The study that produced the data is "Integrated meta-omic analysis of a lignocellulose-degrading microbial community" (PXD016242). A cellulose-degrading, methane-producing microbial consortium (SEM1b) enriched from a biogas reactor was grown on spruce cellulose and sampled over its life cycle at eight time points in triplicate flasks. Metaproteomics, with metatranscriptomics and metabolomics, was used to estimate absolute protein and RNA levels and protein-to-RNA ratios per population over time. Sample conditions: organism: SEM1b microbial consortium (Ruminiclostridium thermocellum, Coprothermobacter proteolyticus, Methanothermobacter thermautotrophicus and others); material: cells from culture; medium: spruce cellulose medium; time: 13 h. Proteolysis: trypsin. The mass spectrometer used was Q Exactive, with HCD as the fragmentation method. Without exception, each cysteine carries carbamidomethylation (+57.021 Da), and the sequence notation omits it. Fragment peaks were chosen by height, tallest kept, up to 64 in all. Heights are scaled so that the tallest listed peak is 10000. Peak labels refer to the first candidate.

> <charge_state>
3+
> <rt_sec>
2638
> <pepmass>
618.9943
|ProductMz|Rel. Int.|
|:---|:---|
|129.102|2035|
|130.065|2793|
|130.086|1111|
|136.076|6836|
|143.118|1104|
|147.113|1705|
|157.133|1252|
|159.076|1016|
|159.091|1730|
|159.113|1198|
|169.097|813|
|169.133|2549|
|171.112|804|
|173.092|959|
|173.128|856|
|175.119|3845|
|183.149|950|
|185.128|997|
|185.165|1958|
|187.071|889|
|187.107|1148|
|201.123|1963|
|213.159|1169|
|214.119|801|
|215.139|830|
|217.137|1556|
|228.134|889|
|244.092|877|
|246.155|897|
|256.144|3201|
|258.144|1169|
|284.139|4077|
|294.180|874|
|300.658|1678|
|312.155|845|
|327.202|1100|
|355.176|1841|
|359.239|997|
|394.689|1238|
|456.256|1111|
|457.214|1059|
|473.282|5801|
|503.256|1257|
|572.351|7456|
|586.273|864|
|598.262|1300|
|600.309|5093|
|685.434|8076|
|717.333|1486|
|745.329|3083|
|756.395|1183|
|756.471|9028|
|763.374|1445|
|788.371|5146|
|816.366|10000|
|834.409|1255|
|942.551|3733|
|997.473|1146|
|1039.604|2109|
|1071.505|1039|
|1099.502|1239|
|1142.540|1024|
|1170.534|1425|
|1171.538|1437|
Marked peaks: {"y1 +R": 175.119, "y2 +A": 246.155, "y3 +L": 359.239, "y4 +N": 473.282, "y5 +V": 572.351, "y6 +L": 685.434, "y7 +A": 756.471, "y8 +W": 942.551, "y9 +P": 1039.604, "b4": 598.262, "b5 +F": 745.329, "b6 +A": 816.366, "b7++ +P": 457.214, "b8 +W": 1099.502, "b9 +A": 1170.534, "y4-NH3": 456.256, "a5": 717.333, "a6": 788.371, "a8": 1071.505, "a9": 1142.540, "int. AL-CO": 157.133, "int. AP": 169.097, "int. AL": 185.128, "int. LV-CO": 185.165, "int. LV": 213.159, "int. VN": 214.119, "int. NL": 228.134, "int. PW-CO": 256.144, "int. PW": 284.139, "int. LVN": 327.202, "int. APW": 355.176, "Imm-Y": 136.076, "Imm-W": 159.091, "b9 iso1": 1171.538}
Rank 1: YRDYFAPWALVNLAR
How sure: very strong
Mods: none
Calculated mass: 1853.9577 Da
Matched intensity: 70%
Protein: CBS domain protein (COPRO5265_1266, B5Y9X2)
Location: 125-139
Species: Coprothermobacter proteolyticus
Measured neutral mass: 1853.961 Da